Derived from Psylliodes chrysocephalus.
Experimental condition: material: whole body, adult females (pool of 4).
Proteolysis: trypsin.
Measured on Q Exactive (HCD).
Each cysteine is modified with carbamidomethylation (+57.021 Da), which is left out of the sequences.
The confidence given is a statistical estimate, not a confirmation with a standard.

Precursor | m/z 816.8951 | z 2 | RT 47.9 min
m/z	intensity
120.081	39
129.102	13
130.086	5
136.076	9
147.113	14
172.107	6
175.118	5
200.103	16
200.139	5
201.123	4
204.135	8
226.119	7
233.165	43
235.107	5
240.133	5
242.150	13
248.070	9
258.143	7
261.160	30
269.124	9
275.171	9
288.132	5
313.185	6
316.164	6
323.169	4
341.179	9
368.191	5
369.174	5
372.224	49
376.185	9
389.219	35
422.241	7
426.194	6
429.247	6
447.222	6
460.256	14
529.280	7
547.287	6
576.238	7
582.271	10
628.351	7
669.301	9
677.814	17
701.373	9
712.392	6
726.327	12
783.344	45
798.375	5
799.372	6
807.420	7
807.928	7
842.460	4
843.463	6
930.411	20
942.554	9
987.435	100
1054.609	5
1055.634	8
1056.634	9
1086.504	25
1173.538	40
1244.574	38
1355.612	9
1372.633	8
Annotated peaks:
* 147.113 = y1 +K
* 275.171 = y2 +Q
* 422.241 = y3 +F
* 582.271 = y4 +C
* 669.301 = y5 +S
* 726.327 = y6 +G
* 783.344 = y7 +G
* 930.411 = y8 +F
* 987.435 = y9 +G
* 1086.504 = y10 +V
* 1173.538 = y11 +S
* 1244.574 = y12 +A
* 1372.633 = y13 +Q
* 261.160 = b2 +FL
* 389.219 = b3 +Q
* 460.256 = b4 +A
* 547.287 = b5 +S
* 129.102 = y1-H2O
* 130.086 = y1-NH3
* 258.143 = y2-NH3
* 1355.612 = y13-NH3
* 677.814 = y13-H2O++
* 529.280 = b5-H2O
* 628.351 = b6-H2O
* 233.165 = a2
* 172.107 = int QA-CO
* 200.103 = int QA
* 242.150 = int LQ
* 248.070 = int SC
* 313.185 = int LQA
* 120.081 = immonium F
Peptide: FLQASVGFGGSCFQK
Estimated confidence: confident
Modifications: only the fixed ones
Calculated monoisotopic mass: 1631.7766 Da
Error: -0.6 ppm
Explained intensity: 71%
Bonds covered: 13 of 14
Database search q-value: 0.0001
Taxon: Psylliodes chrysocephalus
Stretches of unproven order: F1-L2